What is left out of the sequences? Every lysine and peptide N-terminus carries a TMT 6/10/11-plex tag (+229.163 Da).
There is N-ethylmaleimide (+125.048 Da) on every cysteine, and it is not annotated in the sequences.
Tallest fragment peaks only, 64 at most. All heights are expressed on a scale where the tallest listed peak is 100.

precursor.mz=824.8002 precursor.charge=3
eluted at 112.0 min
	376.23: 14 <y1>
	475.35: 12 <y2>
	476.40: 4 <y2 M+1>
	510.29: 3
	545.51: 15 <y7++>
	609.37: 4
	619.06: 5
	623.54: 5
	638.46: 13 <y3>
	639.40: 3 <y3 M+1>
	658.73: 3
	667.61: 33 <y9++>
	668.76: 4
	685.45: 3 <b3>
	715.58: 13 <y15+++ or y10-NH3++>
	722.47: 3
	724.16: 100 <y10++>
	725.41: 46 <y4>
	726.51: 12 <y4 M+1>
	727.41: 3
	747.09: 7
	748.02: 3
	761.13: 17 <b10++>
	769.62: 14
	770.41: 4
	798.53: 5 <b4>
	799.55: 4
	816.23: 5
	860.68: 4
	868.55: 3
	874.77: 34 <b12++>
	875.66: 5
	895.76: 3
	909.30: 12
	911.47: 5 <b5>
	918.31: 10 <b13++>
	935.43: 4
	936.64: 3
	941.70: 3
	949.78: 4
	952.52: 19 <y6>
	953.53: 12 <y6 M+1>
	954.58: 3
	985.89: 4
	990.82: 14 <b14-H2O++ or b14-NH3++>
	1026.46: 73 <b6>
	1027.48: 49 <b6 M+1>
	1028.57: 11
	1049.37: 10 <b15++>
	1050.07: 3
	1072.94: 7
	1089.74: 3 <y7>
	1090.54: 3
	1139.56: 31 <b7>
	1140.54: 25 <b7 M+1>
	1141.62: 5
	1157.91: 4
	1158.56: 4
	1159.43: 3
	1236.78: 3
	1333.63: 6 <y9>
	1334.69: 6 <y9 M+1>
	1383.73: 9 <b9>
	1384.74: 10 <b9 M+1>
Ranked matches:
1. VCQILDIPFHQVSYVK, 0.99
Theoretical neutral mass: 2471.3652 Da | Explained intensity: 80% | Bonds covered: 11 of 15 | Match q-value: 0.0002 | Species: Mus musculus | Order not shown by the fragments: V1-Q3, P8-F9, Q11-V12

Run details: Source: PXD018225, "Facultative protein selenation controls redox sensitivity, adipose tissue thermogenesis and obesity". The sample is from Mus musculus. Digestion: trypsin. MS2 spectra: CID, acquired on LTQ Orbitrap Velos. Low-resolution MS/MS; allow 0.5 m/z on fragment masses.